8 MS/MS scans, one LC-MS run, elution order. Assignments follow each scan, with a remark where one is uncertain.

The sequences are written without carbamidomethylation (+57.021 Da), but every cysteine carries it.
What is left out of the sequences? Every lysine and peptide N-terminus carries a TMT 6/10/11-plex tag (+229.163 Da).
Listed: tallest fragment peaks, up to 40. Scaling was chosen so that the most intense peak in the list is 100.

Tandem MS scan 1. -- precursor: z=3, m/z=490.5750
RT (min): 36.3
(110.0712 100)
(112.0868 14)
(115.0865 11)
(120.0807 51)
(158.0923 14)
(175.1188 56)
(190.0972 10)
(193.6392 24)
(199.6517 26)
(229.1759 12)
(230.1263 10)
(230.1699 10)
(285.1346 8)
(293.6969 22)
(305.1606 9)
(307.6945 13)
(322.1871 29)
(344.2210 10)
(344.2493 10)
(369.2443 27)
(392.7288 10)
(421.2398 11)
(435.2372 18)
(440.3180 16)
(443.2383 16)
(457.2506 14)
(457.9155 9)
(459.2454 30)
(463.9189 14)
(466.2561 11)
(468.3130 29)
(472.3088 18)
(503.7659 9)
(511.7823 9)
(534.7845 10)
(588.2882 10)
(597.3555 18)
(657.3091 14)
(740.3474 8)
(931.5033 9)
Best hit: RVETS[Phospho]EHFR - 0.95
Fragment annotation:
| m/z | ion |
|---|---|
| 175.1188 | y1 |
| 322.1871 | y2 |
| 459.2454 | y3 |
| 230.1263 | y3++ |
| 588.2882 | y4 |
| 193.6392 | b1++ |
| 307.6945 | b3++ |
| 158.0923 | y1-NH3 |
| 305.1606 | y2-NH3 |
| 657.3091 | y5-H3PO4 |
| 468.3130 | b2-NH3 |
| 597.3555 | b3-NH3 |
| 392.7288 | b5-H3PO4++ |
| 457.2506 | b6-H3PO4++ |
| 457.9155 | precursor-H3PO4+++ |
| 285.1346 | internal HF |
| 110.0712 | imm. H |
| 112.0868 | imm. R-NH3 |
| 120.0807 | imm. F |
| 230.1699 | cleaved tag |

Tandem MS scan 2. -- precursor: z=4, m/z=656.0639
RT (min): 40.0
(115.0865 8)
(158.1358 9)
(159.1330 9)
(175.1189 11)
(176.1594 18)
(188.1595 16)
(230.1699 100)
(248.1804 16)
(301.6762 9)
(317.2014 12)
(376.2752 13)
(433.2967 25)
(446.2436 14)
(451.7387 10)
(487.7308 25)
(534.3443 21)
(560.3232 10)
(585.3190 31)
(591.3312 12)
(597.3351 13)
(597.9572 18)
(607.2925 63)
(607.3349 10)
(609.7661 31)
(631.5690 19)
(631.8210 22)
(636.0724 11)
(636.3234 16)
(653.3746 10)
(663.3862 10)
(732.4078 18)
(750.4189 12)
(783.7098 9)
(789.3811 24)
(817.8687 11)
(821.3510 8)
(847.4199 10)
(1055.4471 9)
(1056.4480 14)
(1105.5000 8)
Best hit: SERPCDEDKTDS[Phospho]ETGK - 0.60; else SERPCDEDKT[Phospho]DSETGK - 0.35
Fragment annotation for the leading candidate:
| m/z | ion |
|---|---|
| 376.2752 | y1 |
| 433.2967 | y2 |
| 534.3443 | y3 |
| 663.3862 | y4 |
| 317.2014 | b1 |
| 446.2436 | b2 |
| 301.6762 | b3++ |
| 487.7308 | b6++ |
| 609.7661 | b8++ |
| 597.9572 | b11+++ |
| 732.4078 | y5-H3PO4 |
| 653.3746 | y8-H3PO4++ |
| 585.3190 | b3-NH3 |
| 631.5690 | precursor-H3PO4++++ |
| 230.1699 | cleaved tag |
| 631.8210 | precursor-H3PO4++++ isotope |

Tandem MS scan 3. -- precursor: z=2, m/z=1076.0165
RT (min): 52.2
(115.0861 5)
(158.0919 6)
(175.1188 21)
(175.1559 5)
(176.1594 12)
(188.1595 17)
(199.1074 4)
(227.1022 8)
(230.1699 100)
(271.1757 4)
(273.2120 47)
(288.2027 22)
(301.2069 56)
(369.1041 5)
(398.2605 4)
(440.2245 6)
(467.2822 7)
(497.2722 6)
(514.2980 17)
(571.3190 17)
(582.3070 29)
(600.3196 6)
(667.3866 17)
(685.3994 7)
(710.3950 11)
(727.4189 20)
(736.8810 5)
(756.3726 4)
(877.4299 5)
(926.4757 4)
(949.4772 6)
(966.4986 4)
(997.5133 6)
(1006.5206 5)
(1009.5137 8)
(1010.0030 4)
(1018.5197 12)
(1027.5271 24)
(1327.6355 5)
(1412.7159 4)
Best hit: APSDS[Phospho]SLGTPSDGRPELR - 0.45; else APSDSS[Phospho]LGTPSDGRPELR - 0.25; else APSDSSLGT[Phospho]PSDGRPELR - 0.20; else APS[Phospho]DSSLGTPSDGRPELR - 0.10
Fragment annotation for the leading candidate:
| m/z | ion |
|---|---|
| 175.1188 | y1 |
| 288.2027 | y2 |
| 514.2980 | y4 |
| 727.4189 | y6 |
| 301.2069 | b1 |
| 398.2605 | b2 |
| 600.3196 | b4 |
| 158.0919 | y1-NH3 |
| 271.1757 | y2-NH3 |
| 497.2722 | y4-NH3 |
| 710.3950 | y6-NH3 |
| 1009.5137 | y9-NH3 |
| 467.2822 | b3-H2O |
| 582.3070 | b4-H2O |
| 756.3726 | b6-H3PO4 |
| 926.4757 | b8-H3PO4 |
| 1027.5271 | b9-H3PO4 |
| 273.2120 | a1 |
| 199.1074 | internal TP |
| 227.1022 | internal PE |
| 440.2245 | internal GRPE |
| 230.1699 | cleaved tag |

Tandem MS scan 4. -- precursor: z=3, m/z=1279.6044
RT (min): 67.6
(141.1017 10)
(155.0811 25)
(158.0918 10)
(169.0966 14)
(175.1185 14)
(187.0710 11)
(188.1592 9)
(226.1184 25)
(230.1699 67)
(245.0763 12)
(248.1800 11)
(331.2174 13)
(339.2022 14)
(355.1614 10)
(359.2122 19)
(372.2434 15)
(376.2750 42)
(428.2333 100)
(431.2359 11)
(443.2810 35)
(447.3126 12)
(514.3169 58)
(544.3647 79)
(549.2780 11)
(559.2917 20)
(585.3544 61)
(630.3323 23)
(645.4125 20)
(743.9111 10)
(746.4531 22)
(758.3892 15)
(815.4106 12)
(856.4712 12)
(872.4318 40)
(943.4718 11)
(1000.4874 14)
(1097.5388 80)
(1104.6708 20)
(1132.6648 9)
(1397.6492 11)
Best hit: ES[Phospho]PRPLQLPGAEGPAISDGEEGGGEPGAGGGAAGAAGAGR - 0.90
Fragment annotation:
| m/z | ion |
|---|---|
| 175.1185 | y1 |
| 431.2359 | y5 |
| 559.2917 | y7 |
| 630.3323 | y8 |
| 758.3892 | y10 |
| 815.4106 | y11 |
| 872.4318 | y12 |
| 943.4718 | y13 |
| 1000.4874 | y14 |
| 1097.5388 | y15 |
| 549.2780 | y15++ |
| 1397.6492 | y19 |
| 359.2122 | b1 |
| 158.0918 | y1-NH3 |
| 428.2333 | b2-H3PO4 |
| 1132.6648 | b8-H3PO4 |
| 743.9111 | b12-H3PO4++ |
| 856.4712 | b15-H3PO4++ |
| 331.2174 | a1 |
| 141.1017 | internal PA-CO |
| 155.0811 | internal PG |
| 169.0966 | internal PA |
| 187.0710 | internal EG |
| 226.1184 | internal PGA |
| 339.2022 | internal PLQ |
| 355.1614 | internal PGAE |
| 230.1699 | cleaved tag |

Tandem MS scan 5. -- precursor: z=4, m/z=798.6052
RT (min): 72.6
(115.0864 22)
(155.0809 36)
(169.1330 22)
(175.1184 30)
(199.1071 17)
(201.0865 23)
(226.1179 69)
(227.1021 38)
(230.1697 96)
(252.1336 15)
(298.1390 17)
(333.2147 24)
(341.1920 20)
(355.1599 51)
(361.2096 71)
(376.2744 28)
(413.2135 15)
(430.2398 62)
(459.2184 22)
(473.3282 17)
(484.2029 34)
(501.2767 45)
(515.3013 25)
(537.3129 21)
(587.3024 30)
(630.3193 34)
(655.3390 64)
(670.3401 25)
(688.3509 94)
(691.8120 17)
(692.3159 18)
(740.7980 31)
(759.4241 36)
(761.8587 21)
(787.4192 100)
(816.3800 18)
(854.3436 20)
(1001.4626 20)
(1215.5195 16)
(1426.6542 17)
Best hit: MPETVPQEEM[Oxidation]PGPPLNSES[Phospho]GEEAPTGR - 0.60; else MPETVPQEEM[Oxidation]PGPPLNS[Phospho]ESGEEAPTGR - 0.30
Fragment annotation for the leading candidate:
| m/z | ion |
|---|---|
| 175.1184 | y1 |
| 430.2398 | y4 |
| 501.2767 | y5 |
| 630.3193 | y6 |
| 816.3800 | y8 |
| 361.2096 | b1 |
| 587.3024 | b3 |
| 688.3509 | b4 |
| 787.4192 | b5 |
| 413.2135 | y4-NH3 |
| 1215.5195 | y12-H3PO4 |
| 761.8587 | y15-H3PO4++ |
| 670.3401 | b4-H2O |
| 333.2147 | a1 |
| 759.4241 | a5 |
| 155.0809 | internal PG |
| 199.1071 | internal PT |
| 201.0865 | internal EA |
| 226.1179 | internal PQ |
| 227.1021 | internal PE |
| 252.1336 | internal PGP |
| 298.1390 | internal EAP |
| 355.1599 | internal PQE |
| 484.2029 | internal PQEE |
| 230.1697 | cleaved tag |

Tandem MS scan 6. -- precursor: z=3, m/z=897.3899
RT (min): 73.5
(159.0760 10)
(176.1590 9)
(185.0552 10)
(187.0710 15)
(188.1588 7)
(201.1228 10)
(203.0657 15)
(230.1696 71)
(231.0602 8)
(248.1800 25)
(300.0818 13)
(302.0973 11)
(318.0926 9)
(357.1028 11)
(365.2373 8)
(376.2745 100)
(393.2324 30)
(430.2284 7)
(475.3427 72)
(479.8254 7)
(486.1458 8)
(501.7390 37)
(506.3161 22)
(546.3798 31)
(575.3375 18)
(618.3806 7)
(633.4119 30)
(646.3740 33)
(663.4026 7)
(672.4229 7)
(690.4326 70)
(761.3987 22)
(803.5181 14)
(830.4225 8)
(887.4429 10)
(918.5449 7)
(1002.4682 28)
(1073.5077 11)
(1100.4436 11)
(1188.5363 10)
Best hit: YLS[Phospho]ADS[Phospho]GDADDSDADLGSAVK - 0.90; else YLS[Phospho]ADSGDADDS[Phospho]DADLGSAVK - 0.05
Fragment annotation for the leading candidate:
| m/z | ion |
|---|---|
| 376.2745 | y1 |
| 475.3427 | y2 |
| 546.3798 | y3 |
| 633.4119 | y4 |
| 690.4326 | y5 |
| 803.5181 | y6 |
| 918.5449 | y7 |
| 393.2324 | b1 |
| 506.3161 | b2 |
| 672.4229 | y5-H2O |
| 575.3375 | b3-H3PO4 |
| 646.3740 | b4-H3PO4 |
| 761.3987 | b5-H3PO4 |
| 1100.4436 | b8-H3PO4 |
| 365.2373 | a1 |
| 159.0760 | internal SA |
| 185.0552 | internal DS-H2O |
| 187.0710 | internal AD |
| 203.0657 | internal DS |
| 231.0602 | internal DD |
| 300.0818 | internal DDS-H2O |
| 302.0973 | internal DAD |
| 318.0926 | internal DDS |
| 230.1696 | cleaved tag |

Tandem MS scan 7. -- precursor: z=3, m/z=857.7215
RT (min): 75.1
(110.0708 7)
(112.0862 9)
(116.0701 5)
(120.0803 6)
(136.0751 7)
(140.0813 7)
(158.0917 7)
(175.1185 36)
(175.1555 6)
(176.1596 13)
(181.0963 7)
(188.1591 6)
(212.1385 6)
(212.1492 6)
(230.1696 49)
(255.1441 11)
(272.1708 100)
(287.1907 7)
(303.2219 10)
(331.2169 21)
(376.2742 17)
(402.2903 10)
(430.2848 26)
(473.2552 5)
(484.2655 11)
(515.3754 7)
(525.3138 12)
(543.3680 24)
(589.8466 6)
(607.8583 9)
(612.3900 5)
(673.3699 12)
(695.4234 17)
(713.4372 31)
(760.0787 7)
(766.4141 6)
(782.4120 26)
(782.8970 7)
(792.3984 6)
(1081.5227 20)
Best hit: unassigned

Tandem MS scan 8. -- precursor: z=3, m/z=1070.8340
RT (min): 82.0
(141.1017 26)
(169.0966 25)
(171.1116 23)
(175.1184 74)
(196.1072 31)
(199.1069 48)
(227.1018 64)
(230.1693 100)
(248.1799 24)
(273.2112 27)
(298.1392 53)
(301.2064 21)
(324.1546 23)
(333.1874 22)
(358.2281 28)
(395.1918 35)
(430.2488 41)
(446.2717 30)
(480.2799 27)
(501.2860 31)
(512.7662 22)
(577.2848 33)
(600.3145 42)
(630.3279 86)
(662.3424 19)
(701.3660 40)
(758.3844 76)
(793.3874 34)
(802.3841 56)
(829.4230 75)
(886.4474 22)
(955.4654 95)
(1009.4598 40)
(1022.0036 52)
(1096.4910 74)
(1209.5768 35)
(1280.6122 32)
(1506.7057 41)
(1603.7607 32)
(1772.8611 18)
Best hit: AEAEAGAGS[Phospho]PTSTPAPPEALSSEMSELSAR - 0.95
Fragment annotation:
| m/z | ion |
|---|---|
| 175.1184 | y1 |
| 333.1874 | y3 |
| 446.2717 | y4 |
| 662.3424 | y6 |
| 793.3874 | y7 |
| 1009.4598 | y9 |
| 1096.4910 | y10 |
| 1209.5768 | y11 |
| 1280.6122 | y12 |
| 1506.7057 | y14 |
| 1603.7607 | y15 |
| 802.3841 | y15++ |
| 301.2064 | b1 |
| 430.2488 | b2 |
| 501.2860 | b3 |
| 630.3279 | b4 |
| 701.3660 | b5 |
| 758.3844 | b6 |
| 829.4230 | b7 |
| 886.4474 | b8 |
| 955.4654 | b9-H3PO4 |
| 273.2112 | a1 |
| 141.1017 | internal PA-CO |
| 169.0966 | internal PA |
| 171.1116 | internal PT-CO |
| 199.1069 | internal PT |
| 227.1018 | internal PE |
| 298.1392 | internal PEA |
| 324.1546 | internal PPE |
| 395.1918 | internal APPE |
| 230.1693 | cleaved tag |

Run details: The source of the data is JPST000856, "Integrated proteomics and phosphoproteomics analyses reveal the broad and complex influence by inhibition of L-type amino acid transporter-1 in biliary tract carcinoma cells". The sample was prepared from Homo sapiens. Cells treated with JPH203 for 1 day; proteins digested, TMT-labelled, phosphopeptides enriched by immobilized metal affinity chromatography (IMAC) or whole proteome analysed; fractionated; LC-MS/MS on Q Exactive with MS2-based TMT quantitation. Conditions of this sample: strain: KKU-213; material: biliary tract cancer cells; extract: IMAC phosphopeptide enrichment. Enzyme: trypsin. Which instrument? Q Exactive.